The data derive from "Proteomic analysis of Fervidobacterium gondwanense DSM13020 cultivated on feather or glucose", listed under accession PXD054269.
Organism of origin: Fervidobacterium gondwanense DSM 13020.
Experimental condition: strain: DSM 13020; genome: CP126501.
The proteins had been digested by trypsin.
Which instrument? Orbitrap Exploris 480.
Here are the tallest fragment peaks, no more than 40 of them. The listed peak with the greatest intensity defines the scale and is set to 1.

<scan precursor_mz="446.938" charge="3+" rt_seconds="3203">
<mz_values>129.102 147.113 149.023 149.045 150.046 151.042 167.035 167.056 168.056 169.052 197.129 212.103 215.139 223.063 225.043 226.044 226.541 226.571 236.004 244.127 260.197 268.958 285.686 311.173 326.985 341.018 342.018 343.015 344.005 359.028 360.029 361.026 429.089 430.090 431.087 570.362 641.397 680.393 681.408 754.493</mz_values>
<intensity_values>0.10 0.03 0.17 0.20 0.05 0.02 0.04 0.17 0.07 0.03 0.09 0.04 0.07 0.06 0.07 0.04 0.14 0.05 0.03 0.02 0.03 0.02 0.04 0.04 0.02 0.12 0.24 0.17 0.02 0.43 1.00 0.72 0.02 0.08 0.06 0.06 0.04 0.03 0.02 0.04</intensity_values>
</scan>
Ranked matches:
#1 EIVDKLAPNVLK | fairly confident, 90%
Modified residues: none | Chemical formula: C61H107N15O18 | Intensity explained: 9%
Marked peaks:
y1 147.113
y2 260.197
y5 570.362
y5++ 285.686
y6 641.397
y7 754.493
y1-H2O 129.102
b6-H2O 680.393
a2 215.139